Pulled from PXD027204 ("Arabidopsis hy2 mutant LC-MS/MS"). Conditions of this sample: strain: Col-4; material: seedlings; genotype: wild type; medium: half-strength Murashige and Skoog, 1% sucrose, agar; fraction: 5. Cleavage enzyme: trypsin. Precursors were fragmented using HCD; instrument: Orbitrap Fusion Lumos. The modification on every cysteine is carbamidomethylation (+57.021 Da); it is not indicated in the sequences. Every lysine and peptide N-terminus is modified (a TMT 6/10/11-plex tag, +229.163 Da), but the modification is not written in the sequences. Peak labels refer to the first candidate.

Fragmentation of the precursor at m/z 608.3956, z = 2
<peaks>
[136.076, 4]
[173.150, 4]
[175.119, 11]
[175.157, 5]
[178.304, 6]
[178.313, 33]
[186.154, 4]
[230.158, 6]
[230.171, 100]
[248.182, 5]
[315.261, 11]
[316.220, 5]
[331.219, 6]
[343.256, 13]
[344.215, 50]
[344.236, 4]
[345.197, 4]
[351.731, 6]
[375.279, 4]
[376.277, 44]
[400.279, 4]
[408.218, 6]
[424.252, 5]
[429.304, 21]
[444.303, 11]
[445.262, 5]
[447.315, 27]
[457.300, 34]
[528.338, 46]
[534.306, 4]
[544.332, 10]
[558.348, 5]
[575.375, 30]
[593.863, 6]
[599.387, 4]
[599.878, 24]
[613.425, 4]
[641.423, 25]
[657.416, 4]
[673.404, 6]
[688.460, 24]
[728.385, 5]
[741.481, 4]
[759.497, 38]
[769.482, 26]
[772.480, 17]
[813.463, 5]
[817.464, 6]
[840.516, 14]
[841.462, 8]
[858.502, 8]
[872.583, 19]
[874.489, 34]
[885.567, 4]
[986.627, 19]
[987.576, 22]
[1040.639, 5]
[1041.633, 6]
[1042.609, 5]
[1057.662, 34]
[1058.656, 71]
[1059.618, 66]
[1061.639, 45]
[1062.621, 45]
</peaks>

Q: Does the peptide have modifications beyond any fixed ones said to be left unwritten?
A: No modification to report.

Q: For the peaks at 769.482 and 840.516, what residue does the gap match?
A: Subtraction gives 71.034, which matches the residue mass of alanine (A) (71.037).

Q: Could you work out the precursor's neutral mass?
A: That works out to 1214.777 Da: (m/z − 1.00728) × 2.

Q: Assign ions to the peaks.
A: 230.171 is intact tag, 316.220 is a1, 344.215 is b1, 376.277 is y1, 429.304 is a2, 447.315 is y2, 457.300 is b2, 528.338 is b3, 558.348 is y3-NH3, 575.375 is y3, 599.387 is precursor-H2O^2, 613.425 is a4, 641.423 is b4, 688.460 is y4, 741.481 is a5, 759.497 is y5, 769.482 is b5, 840.516 is b6, 872.583 is y6

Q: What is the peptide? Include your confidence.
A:
1. NIALQAK - confident, 99%

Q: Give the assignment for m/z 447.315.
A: m/z 447.315 corresponds to y2, i.e. the last 2 residues (AK), charge 1+.

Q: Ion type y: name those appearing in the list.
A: y1, y2, y3, y4, y5 and y6.